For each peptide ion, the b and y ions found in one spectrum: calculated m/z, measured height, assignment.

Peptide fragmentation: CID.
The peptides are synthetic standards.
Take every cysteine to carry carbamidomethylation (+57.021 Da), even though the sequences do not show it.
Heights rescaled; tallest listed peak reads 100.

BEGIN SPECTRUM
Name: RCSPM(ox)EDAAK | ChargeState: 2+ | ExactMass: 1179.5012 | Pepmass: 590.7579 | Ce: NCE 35
Ion m/z|intensity|Annotation
512.71|100|y(9)++
289.19|22|y(3)
892.33|22|b(7)
1034.40|21|b(9)
404.17|17|b(3)
404.21|17|y(4)
446.67|14|b(7)++
777.30|9|b(6)
777.34|9|y(7)
501.22|7|b(4)
963.37|5|b(8)
389.15|4|b(6)++
389.18|4|y(7)++
267.13|2|y(5)++
864.38|2|y(8)
648.26|2|b(5)
317.14|2|b(2)
218.15|1|y(2)
END SPECTRUM

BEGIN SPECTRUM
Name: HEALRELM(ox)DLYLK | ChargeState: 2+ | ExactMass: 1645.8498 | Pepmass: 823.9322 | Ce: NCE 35
Ion m/z|intensity|Annotation
694.34|100|b(11)++
750.88|66|b(12)++
612.81|58|b(10)++
536.34|56|y(4)
1111.52|52|b(9)
1387.67|19|b(11)
556.26|19|b(9)++
598.82|17|y(9)++
1224.60|16|b(10)
423.26|13|y(3)
736.37|13|b(6)
690.88|13|y(11)++
1500.75|11|b(12)
651.37|10|y(5)
996.49|8|b(8)
755.40|8|y(12)++
1380.76|7|y(11)
260.20|6|y(2)
798.41|6|y(6)
607.33|5|b(5)
399.71|4|y(6)++
338.15|4|b(3)
267.11|4|b(2)
1040.53|4|y(8)
849.46|4|b(7)
425.23|3|b(7)++
456.25|3|y(7)++
451.23|3|b(4)
911.49|3|y(7)
368.69|2|b(6)++
1196.63|1|y(9)
END SPECTRUM

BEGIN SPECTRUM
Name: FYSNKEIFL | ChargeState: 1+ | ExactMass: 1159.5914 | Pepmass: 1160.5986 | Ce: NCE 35
Ion m/z|intensity|Annotation
882.44|100|b(7)
1029.50|85|b(8)
769.35|34|b(6)
640.31|12|b(5)
850.47|9|y(7)
763.43|5|y(6)
512.21|3|b(4)
649.39|3|y(5)
1013.53|2|y(8)
398.17|1|b(3)
521.30|1|y(4)
END SPECTRUM

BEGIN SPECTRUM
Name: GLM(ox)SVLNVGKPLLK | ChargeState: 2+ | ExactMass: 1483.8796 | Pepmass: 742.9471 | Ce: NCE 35
Ion m/z|intensity|Annotation
714.44|100|y(13)++
470.33|26|y(4)
655.45|25|y(6)
981.65|23|y(9)
868.56|20|y(8)
617.33|16|b(6)
657.89|14|y(12)++
434.78|10|y(8)++
1338.78|9|b(13)
669.89|9|b(13)++
598.43|8|y(5)
830.44|7|b(8)
731.38|6|b(7)
1167.75|6|y(11)
1015.56|6|b(10)
754.52|5|y(7)
613.35|5|b(12)++
1225.70|5|b(12)
504.25|4|b(5)
584.38|4|y(11)++
260.20|4|y(2)
491.33|3|y(9)++
405.18|3|b(4)
373.28|3|y(3)
887.47|3|b(9)
1080.71|2|y(10)
318.15|2|b(3)
1112.61|2|b(11)
508.28|2|b(10)++
1314.78|1|y(12)
END SPECTRUM

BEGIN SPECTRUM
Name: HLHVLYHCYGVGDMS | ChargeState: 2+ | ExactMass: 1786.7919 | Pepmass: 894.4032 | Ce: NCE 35
Ion m/z|intensity|Annotation
776.36|100|b(13)++
841.88|74|b(14)++
763.42|38|b(6)
690.34|36|b(11)++
1025.38|23|y(9)
640.80|22|b(10)++
1223.58|20|b(9)
1537.66|20|y(13)
1301.53|19|y(11)
1188.44|17|y(10)
1379.67|14|b(11)
825.87|14|y(14)++
769.33|13|y(13)++
1400.60|12|y(12)
600.36|12|b(5)
718.85|11|b(12)++
1060.51|10|b(8)
900.48|8|b(7)
1280.60|8|b(10)
728.29|7|y(7)
612.29|7|b(9)++
565.23|6|y(6)
651.27|3|y(11)++
487.28|3|b(4)
530.76|2|b(8)++
508.21|2|y(5)
388.21|2|b(3)
1551.72|2|b(13)
594.73|1|y(10)++
352.12|1|y(3)
409.14|1|y(4)
513.19|1|y(9)++
251.15|1|b(2)
END SPECTRUM

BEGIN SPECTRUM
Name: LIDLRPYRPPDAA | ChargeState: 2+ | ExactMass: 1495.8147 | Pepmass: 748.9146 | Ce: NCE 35
Ion m/z|intensity|Annotation
578.32|100|y(10)++
704.39|76|b(12)++
668.87|75|b(11)++
886.44|17|y(8)
611.36|7|b(10)++
611.39|7|b(5)
470.22|7|y(5)
635.83|4|y(11)++
1027.60|3|b(8)
521.78|3|y(9)++
626.33|2|y(6)
342.20|2|b(3)
708.44|2|b(6)
514.31|2|b(8)++
455.29|1|b(4)
395.20|1|y(7)++
789.39|1|y(7)
443.72|1|y(8)++
373.17|1|y(4)
871.50|1|b(7)
1042.54|1|y(9)
1336.74|1|b(11)
1124.66|1|b(9)
354.72|1|b(6)++
227.18|1|b(2)
276.12|1|y(3)
1221.71|1|b(10)
1270.65|1|y(11)
END SPECTRUM

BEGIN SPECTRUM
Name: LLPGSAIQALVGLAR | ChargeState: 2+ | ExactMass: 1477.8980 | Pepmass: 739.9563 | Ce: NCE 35
Ion m/z|intensity|Annotation
626.87|100|y(13)++
416.26|5|y(4)
1063.65|5|b(11)
1252.74|3|y(13)
628.41|3|y(6)
827.51|2|y(8)
940.59|2|y(9)
515.33|2|y(5)
1233.76|2|b(13)
964.58|2|b(10)
699.45|2|y(7)
1120.67|1|b(12)
851.50|1|b(9)
683.41|1|y(14)++
780.46|1|b(8)
652.40|1|b(7)
359.24|1|y(3)
539.32|1|b(6)
1011.63|1|y(10)
246.16|1|y(2)
1304.79|1|b(14)
468.28|1|b(5)
1155.68|1|y(12)
1098.66|1|y(11)
227.18|1|b(2)
381.25|1|b(4)
414.26|1|y(8)++
350.23|1|y(7)++
506.32|1|y(10)++
578.35|1|y(12)++
324.23|1|b(3)
END SPECTRUM